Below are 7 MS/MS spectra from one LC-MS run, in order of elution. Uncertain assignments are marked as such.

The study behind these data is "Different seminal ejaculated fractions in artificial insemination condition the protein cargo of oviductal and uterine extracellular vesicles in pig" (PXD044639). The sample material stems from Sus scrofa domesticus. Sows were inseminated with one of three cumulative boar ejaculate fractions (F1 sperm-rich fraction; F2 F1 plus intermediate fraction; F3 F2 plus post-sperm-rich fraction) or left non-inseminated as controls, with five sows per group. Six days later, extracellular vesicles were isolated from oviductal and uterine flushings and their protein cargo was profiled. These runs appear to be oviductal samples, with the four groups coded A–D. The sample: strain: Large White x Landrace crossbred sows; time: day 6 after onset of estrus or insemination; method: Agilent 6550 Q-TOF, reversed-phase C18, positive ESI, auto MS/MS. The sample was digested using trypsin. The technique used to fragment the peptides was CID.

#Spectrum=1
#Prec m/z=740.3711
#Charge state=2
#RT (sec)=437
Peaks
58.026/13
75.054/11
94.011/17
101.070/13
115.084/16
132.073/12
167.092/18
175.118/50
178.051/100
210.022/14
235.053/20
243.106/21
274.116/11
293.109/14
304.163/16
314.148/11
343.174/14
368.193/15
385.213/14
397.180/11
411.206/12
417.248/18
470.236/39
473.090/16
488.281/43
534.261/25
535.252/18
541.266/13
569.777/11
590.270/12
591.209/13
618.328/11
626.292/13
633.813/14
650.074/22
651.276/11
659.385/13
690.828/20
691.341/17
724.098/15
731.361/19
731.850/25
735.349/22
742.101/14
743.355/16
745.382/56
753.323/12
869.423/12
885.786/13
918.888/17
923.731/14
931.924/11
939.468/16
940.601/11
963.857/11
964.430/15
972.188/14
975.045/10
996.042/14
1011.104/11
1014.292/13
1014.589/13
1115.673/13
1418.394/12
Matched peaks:
- immonium Q, 101.070
- y1+, 175.118
- internal GGQ, 243.106
- y2+, 304.163
- y3+, 417.248
- b6+, 470.236
- y4+, 488.281
- y10++, 534.261
- b7+, 541.266
- y11++, 569.777
- y12++, 633.813
- y14++, 690.828
- prec-H2O++, 731.361
- prec-NH3++, 731.850
- b8+, 735.349
- y7+, 745.382
- y8+, 939.468
Best candidate: VGGQAGAH[Carbamidomethyl]GAEALER [75%]

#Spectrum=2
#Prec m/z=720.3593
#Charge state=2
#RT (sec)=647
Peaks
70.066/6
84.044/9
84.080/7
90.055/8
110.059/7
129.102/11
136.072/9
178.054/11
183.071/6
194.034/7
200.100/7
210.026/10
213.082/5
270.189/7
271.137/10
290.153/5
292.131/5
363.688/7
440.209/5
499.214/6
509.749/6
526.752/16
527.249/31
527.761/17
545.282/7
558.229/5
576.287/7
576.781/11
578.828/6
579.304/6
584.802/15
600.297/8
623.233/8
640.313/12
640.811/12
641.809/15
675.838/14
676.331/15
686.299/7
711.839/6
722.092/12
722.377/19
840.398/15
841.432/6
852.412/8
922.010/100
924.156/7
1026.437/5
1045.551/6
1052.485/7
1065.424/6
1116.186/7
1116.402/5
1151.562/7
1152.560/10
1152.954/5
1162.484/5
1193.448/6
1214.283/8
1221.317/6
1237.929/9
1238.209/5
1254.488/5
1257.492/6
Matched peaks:
- immonium P, 70.066
- immonium Q-NH3, 84.044
- y1+, 90.055
- b2+, 270.189
- b6++, 363.688
- b9++, 526.752
- b10++, 576.287
- b5+, 579.304
- y6+, 600.297
- b11++, 640.313
- b11++ 13C, 640.811
- b12++, 675.838
- prec-NH3++, 711.839
- b7+, 840.398
- b9+, 1052.485
- b10+, 1151.562
- b10+ 13C, 1152.560
Best candidate: RLGHDFNPDVQAA [99%]
Monoisotopic mass: 1438.6953 Da

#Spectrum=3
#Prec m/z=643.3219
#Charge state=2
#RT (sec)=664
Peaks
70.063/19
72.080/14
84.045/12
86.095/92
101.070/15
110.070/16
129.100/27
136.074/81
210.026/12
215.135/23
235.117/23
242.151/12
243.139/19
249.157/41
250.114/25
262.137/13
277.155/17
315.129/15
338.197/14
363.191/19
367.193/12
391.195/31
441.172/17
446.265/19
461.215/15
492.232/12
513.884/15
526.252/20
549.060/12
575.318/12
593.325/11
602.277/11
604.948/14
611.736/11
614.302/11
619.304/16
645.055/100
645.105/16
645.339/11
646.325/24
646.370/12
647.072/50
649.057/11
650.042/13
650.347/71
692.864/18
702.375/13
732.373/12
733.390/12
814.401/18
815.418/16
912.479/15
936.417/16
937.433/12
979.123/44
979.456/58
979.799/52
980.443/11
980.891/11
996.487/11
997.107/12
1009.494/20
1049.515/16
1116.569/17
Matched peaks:
- immonium Q-NH3, 84.045
- immonium L/I, 86.095
- immonium Q, 101.070
- immonium Y, 136.074
- a2+, 249.157
- b2+, 277.155
- y3+, 363.191
- b3+, 391.195
- y5-NH3+, 602.277
- y5+, 619.304
- y8+, 1009.494
Best candidate: LYNYIQQDTK [30%]

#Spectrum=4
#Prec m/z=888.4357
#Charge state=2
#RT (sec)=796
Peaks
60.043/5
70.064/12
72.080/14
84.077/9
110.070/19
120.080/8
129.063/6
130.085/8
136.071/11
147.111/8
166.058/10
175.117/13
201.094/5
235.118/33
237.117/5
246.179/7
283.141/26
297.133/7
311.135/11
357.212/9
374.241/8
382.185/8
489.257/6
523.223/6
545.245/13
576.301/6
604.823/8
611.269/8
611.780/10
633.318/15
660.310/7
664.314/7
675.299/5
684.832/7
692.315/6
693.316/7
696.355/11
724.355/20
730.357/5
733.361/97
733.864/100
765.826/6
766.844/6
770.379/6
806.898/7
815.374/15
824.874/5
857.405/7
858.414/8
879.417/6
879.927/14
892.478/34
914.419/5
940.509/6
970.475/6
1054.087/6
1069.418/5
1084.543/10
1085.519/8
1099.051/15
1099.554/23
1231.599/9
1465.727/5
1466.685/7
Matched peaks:
- immonium S, 60.043
- immonium P, 70.064
- immonium V, 72.080
- immonium H, 110.070
- immonium F, 120.080
- y1-NH3+, 130.085
- y1+, 147.111
- internal PH, 235.118
- y2+, 246.179
- a2+, 283.141
- b2+, 311.135
- y3-NH3+, 357.212
- y3+, 374.241
- internal FPH, 382.185
- y4+, 489.257
- b4+, 545.245
- y5+, 576.301
- y6+, 633.318
- y12++, 684.832
- b5+, 692.315
- y13-H2O++, 724.355
- y13++, 733.361
- y13++ 13C, 733.864
- b13++, 765.826
- y7+, 770.379
- y14++, 806.898
- b14++, 815.374
- y8+, 857.405
- prec-H2O++, 879.417
- prec-NH3++, 879.927
- y9+, 970.475
- y10+, 1084.543
- y11+, 1231.599
- y13+, 1465.727
Best candidate: YFPHFNLSHGSDQVK [99%]
Monoisotopic mass: 1774.8427 Da

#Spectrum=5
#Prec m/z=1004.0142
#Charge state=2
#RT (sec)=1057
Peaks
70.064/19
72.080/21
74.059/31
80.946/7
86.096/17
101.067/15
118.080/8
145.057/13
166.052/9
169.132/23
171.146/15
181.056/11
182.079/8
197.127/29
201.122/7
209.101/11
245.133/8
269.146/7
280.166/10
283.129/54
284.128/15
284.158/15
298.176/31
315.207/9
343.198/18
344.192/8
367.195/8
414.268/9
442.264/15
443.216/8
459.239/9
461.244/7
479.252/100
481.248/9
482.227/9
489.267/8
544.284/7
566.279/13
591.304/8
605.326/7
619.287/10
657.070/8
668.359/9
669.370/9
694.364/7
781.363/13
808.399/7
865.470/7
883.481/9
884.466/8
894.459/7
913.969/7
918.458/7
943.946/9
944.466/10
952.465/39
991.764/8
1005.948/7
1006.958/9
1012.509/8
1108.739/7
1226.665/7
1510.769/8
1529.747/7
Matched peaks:
- immonium P, 70.064
- immonium V, 72.080
- immonium T, 74.059
- immonium L/I, 86.096
- a2+, 171.146
- y1+, 182.079
- internal PVT-H2O, 280.166
- y2+, 283.129
- internal SPV, 284.158
- internal PVT, 298.176
- b4+, 343.198
- a5+, 414.268
- b5+, 442.264
- y4-H2O+, 461.244
- y4+, 479.252
- y5+, 566.279
- internal PVETLQ, 668.359
- y7+, 781.363
- b10-H2O+, 865.470
- b10+, 883.481
- y8+, 894.459
- b13+, 1226.665
- b16-H2O+, 1510.769
Best candidate: VVSGVSTGPVETLQSSPVTY [90%]
Monoisotopic mass: 2006.0208 Da

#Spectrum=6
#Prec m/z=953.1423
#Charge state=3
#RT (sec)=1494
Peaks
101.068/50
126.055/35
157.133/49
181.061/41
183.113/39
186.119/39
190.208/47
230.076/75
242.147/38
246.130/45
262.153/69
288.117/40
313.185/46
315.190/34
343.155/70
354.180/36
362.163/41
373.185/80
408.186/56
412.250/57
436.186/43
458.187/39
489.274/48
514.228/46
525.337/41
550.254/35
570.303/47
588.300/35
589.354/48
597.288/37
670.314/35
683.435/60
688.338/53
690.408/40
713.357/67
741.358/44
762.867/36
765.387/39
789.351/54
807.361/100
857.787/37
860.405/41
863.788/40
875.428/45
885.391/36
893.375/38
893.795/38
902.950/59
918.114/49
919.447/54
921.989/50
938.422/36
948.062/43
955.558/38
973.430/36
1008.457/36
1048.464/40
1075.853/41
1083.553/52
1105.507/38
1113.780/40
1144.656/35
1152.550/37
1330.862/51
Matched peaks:
- b3+, 288.117
- b5-H2O+, 514.228
- y5+, 589.354
- b7-H2O+, 789.351
- b7+, 807.361
- b10+, 1048.464
Best candidate: ESAFPFQPGSVVEVC[Carbamidomethyl]ISFGQTDLTIK with an M+1 precursor [55%]

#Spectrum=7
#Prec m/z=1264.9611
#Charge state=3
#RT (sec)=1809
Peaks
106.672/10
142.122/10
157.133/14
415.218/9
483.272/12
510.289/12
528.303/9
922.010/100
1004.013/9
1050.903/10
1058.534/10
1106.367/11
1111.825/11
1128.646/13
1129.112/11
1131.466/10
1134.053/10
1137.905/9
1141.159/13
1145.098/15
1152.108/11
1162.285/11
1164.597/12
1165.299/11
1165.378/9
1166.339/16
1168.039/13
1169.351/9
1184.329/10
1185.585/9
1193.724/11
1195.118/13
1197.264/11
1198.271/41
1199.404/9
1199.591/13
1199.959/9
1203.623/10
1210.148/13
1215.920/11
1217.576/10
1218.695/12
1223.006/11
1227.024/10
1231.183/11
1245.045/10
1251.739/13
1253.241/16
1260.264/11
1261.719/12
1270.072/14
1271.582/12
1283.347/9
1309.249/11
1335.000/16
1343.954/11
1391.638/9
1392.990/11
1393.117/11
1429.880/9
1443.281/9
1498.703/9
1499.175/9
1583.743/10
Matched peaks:
- a2+, 157.133
- b4+, 415.218
- b5-H2O+, 510.289
- b5+, 528.303
- y22++, 1270.072
- y24++, 1391.638
- y26++, 1498.703
- y28++, 1583.743
Best candidate: AIETLVGLLTDQPEEVLVN[Deamidated]VVGALGEC[Carbamidomethyl]C[Carbamidomethyl]QEHENR [20%]; or AIETLVGLLTDQPEEVLVNVVGALGEC[Carbamidomethyl]C[Carbamidomethyl]QEHEN[Deamidated]R [15%]; or AIETLVGLLTDQPEEVLVNVVGALGEC[Carbamidomethyl]C[Carbamidomethyl]Q[Deamidated]EHENR [15%]
Too few site-determining ions to place the modification firmly.